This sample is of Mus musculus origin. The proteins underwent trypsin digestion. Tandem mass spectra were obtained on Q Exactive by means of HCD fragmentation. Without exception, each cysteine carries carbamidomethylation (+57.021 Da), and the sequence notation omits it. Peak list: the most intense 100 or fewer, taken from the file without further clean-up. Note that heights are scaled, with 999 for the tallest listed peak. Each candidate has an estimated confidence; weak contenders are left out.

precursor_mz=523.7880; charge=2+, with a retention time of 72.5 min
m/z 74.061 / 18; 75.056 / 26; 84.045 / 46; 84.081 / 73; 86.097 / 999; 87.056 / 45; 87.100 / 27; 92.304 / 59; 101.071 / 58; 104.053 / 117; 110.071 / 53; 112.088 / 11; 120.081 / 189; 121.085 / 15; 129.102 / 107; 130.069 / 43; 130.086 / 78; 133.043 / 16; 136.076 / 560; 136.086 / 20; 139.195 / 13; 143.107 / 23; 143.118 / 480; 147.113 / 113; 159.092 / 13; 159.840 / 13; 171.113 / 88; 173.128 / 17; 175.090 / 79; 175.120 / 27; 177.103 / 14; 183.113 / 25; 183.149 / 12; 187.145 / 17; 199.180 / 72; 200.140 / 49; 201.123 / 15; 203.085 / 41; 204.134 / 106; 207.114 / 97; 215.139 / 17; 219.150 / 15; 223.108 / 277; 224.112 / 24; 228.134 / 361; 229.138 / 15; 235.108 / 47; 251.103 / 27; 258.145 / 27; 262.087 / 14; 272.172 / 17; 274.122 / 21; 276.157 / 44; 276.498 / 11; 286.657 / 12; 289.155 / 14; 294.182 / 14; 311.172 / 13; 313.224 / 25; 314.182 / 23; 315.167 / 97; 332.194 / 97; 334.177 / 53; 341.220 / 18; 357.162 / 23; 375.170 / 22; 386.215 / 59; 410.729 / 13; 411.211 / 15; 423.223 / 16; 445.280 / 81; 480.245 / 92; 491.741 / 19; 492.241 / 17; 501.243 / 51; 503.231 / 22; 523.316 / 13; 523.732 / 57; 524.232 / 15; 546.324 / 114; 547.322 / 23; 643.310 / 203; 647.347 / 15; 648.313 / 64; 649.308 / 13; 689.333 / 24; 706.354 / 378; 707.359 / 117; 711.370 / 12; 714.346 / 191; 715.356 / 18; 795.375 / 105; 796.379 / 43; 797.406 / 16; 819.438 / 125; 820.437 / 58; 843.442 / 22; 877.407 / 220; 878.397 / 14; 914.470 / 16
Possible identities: {"GGLLCTLQGK": "secure, 99%"}
Mods: only the fixed ones | Elemental formula: C44H79N13O14S | Share of listed intensity explained: 46% | Bonds covered: 7 of 9 | Taxon: Mus musculus | Residues the ladder does not order: G1-L3
Assignments: 86.097 (imm L/I), 706.354 (y6), 228.134 (b3), 819.438 (y7), 707.359 (y6 isotope), 546.324 (y5), 147.113 (y1), 129.102 (y1-H2O), 204.134 (y2), 315.167 (y3-NH3), 332.194 (y3), 445.280 (y4), 130.086 (y1-NH3), 84.081 (imm K-NH3), 101.071 (imm Q), 820.437 (y7 isotope), 501.243 (b5), 200.140 (a3), 84.045 (imm Q-NH3), 87.056 (a2), 87.100 (imm L/I isotope), 313.224 (a4), 689.333 (y6-NH3), 357.162 (int LCT-H2O), 314.182 (y3-H2O), 375.170 (int LCT), 843.442 (b8), 503.231 (int CTLQ), 74.061 (imm T), 341.220 (b4), 133.043 (imm C(cam)), 229.138 (b3 isotope)